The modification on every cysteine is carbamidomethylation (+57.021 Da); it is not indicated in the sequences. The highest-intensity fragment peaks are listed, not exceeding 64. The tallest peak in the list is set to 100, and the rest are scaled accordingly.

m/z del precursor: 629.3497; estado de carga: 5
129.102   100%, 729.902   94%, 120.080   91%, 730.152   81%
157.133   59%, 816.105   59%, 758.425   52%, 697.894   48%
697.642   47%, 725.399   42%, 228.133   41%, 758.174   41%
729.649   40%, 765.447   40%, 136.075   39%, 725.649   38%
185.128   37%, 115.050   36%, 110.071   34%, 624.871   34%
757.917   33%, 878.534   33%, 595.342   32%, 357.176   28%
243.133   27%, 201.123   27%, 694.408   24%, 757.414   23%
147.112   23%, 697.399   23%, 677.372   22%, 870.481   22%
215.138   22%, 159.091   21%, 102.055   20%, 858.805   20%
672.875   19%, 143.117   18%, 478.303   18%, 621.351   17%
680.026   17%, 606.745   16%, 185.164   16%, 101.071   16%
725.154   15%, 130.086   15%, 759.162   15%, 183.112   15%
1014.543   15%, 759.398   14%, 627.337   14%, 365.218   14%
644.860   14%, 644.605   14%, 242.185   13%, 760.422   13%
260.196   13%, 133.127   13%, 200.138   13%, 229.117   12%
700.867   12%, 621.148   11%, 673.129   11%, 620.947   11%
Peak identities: 147.112 (y1) | 260.196 (y2) | 595.342 (y5) | 694.408 (y6) | 765.447 (y7) | 878.534 (y8) | 1014.543 (y17^2) | 816.105 (y21^3) | 858.805 (y22^3) | 115.050 (b1) | 228.133 (b2) | 357.176 (b3) | 129.102 (y1-18) | 130.086 (y1-17) | 242.185 (y2-18) | 200.138 (a2) | 101.071 (immonium Q) | 102.055 (immonium E) | 110.071 (immonium H) | 136.075 (immonium Y)
Best hit: [Carbamyl]-ALEVIKPAHILQEKEEQHQLAVTAYLK
Est. probability: 99%
Elemental formula: C142H232N38O42
Bonds covered: 12 of 26
From protein: Eukaryotic translation initiation factor 3 subunit A (EIF3A, Q14152)

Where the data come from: Taxon: Homo sapiens. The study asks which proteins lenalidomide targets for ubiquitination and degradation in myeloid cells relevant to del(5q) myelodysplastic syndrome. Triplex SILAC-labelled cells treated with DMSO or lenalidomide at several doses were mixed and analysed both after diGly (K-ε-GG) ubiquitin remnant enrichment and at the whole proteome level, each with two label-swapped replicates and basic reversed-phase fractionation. Sample conditions: extract: whole proteome; method: triplex SILAC (light/medium/heavy), basic reversed-phase fractionation, Q Exactive; silac mix: light lenalidomide 1 uM, medium lenalidomide 10 uM, heavy DMSO; fraction: 19. Enzyme: trypsin. Fragmentation used: HCD.